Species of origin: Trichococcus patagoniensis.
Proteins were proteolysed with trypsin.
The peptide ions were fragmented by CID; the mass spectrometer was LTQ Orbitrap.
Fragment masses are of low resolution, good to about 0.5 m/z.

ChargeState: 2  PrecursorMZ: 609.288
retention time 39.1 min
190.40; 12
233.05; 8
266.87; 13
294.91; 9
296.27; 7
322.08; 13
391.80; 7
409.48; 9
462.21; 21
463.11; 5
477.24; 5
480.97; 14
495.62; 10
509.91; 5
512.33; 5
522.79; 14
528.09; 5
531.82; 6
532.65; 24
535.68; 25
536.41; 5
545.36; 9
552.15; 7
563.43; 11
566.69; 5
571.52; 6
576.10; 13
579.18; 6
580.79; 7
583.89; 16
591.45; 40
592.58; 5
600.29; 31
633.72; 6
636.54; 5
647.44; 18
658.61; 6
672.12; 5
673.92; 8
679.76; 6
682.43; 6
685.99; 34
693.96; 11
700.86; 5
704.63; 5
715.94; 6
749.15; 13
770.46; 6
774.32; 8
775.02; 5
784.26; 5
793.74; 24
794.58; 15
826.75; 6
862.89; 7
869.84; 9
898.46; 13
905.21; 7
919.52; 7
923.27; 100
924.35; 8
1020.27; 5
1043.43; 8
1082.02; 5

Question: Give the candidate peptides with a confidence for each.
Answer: FFEM[Oxidation]DPLFR (99%)

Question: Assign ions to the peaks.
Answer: a2 or y4++ 266.87; b2 294.91; y2 322.08; y7++ 462.21; y8++ 535.68; parent-H2O++ 600.29; y5 647.44; b5 685.99; y7-H2O 905.21; y7 923.27; y7 13C 924.35; b8 1043.43

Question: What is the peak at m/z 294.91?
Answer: m/z 294.91 is identified as b2, representing the first 2 residues (FF), charge 1+.

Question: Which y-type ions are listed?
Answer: y2, y5, y7 and y8.

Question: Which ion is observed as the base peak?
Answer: Ion: y7. m/z: 923.27. Corresponds to the last 7 residues (EMDPLFR), charge 1+.